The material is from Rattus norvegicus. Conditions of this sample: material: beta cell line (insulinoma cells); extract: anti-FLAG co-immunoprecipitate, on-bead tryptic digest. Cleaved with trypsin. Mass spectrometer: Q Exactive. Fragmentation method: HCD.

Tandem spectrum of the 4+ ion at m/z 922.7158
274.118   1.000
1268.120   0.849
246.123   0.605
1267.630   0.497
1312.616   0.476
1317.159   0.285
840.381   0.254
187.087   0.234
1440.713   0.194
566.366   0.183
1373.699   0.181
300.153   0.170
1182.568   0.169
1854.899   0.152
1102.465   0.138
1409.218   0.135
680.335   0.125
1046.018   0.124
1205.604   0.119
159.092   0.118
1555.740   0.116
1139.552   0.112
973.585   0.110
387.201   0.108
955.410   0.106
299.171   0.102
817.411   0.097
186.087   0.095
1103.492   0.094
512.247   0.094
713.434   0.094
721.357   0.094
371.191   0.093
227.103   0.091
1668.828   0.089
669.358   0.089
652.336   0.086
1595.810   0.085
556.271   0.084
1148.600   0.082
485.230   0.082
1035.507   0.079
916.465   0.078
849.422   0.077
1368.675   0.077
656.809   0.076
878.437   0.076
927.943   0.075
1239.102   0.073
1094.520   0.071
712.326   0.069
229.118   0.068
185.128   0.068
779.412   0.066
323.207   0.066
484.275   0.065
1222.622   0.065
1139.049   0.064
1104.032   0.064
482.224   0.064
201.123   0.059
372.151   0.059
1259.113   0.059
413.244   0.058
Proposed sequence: SWLGQADLALVGLSADHVWLDKPLFDQAESSYR
ID confidence: almost certain
PTMs: none
Error: -0.8 ppm
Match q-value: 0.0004
Precursor neutral mass: 3686.834 Da
Residues whose order the peaks leave open: S1-W2, G4-L8, A15-D16, H17-V18, P23-L24, A28-E29, S30-R33
Marked peaks: 512.247 [y(4)]; 712.326 [y(6)]; 840.381 [y(7)]; 955.410 [y(8)]; 1102.465 [y(9)]; 1312.616 [y(11)]; 656.809 [y(11) 2+]; 1440.713 [y(12)]; 1555.740 [y(13)]; 1668.828 [y(14)]; 1854.899 [y(15)]; 927.943 [y(15) 2+]; 1046.018 [y(17) 2+]; 1139.049 [y(19) 2+]; 1182.568 [y(20) 2+]; 1239.102 [y(21) 2+]; 1267.630 [y(22) 2+]; 1317.159 [y(23) 2+]; 878.437 [y(23) 3+]; 1373.699 [y(24) 2+]; 1409.218 [y(25) 2+]; 274.118 [b(2)]; 387.201 [b(3)]; 1094.520 [y(18)-H2O 2+]; 1259.113 [y(22)-NH3 2+]; 246.123 [a(2)]; 185.128 [int. LA]; 186.087 [int. GQ]; 201.123 [int. LS]; 229.118 [int. DL]; 299.171 [int. LGQ]; 300.153 [int. ADL]; 371.191 [int. ADLA]; 372.151 [int. GQAD]; 159.092 [Imm-W]; 1139.552 [y(19) 2+ isotope]